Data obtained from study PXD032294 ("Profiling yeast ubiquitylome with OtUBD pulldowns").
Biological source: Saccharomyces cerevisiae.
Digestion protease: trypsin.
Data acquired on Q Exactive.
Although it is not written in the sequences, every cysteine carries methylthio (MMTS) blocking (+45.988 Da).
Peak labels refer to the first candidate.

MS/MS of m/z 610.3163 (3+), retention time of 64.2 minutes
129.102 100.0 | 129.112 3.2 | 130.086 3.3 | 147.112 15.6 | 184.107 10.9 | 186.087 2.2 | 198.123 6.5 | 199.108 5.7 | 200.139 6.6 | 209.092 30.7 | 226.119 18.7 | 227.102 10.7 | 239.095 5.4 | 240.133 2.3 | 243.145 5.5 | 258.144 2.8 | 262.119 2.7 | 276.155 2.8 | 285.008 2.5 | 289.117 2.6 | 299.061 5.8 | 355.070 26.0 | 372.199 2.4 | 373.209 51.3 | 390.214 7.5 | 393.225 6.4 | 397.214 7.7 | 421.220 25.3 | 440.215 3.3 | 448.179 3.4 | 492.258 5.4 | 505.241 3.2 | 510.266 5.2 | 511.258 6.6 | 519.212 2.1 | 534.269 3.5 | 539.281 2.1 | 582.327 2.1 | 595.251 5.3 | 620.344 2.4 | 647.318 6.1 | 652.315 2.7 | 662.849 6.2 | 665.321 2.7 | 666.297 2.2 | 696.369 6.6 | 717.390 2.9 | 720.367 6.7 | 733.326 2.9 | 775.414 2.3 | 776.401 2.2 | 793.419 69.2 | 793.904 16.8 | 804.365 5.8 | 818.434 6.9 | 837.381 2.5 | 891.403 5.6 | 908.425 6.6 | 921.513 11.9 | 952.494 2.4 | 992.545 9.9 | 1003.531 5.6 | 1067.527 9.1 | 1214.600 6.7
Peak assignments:
- y1 +K, 147.11
- y2 +E, 276.16
- y3 +P, 373.21
- y4 +H, 510.27
- y6 +SV, 696.37
- y7 +P, 793.42
- y7^2+, 397.21
- y8 +K, 921.51
- y9 +A, 992.55
- y12^2+ +FNA, 662.85
- y13^2+ +D, 720.37
- y14^2+ +F, 793.90
- b2 +NK, 243.15
- b3 +F, 390.21
- b4 +D, 505.24
- b5 +F, 652.32
- b7 +NA, 837.38
- b8 +A, 908.43
- y1-H2O, 129.10
- y1-NH3, 130.09
- y2-H2O, 258.14
- y4-H2O, 492.26
- y7-H2O, 775.41
- y7-NH3, 776.40
- b2-NH3, 226.12
- b3-H2O, 372.20
- b8-NH3, 891.40
- internal-NA, 186.09
- internal-PE-CO, 199.11
- internal-AK, 200.14
- internal-PE-H2O, 209.09
- internal-PE, 227.10
- internal-FN, 262.12
- internal-PSVH, 421.22
- internal-DFNA, 448.18
- internal-PSVHPE, 647.32
Shortlist:
#1 NKFDFNAAKPSVHPEK: 0.99
Molecular formula: C83H125N23O24 | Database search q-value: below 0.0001 | Protein match: Peptide transporter PTR2 (PTR2, P32901) | Position in protein: 318-333 | Taxon: Saccharomyces cerevisiae | Measured neutral mass: 1827.927 Da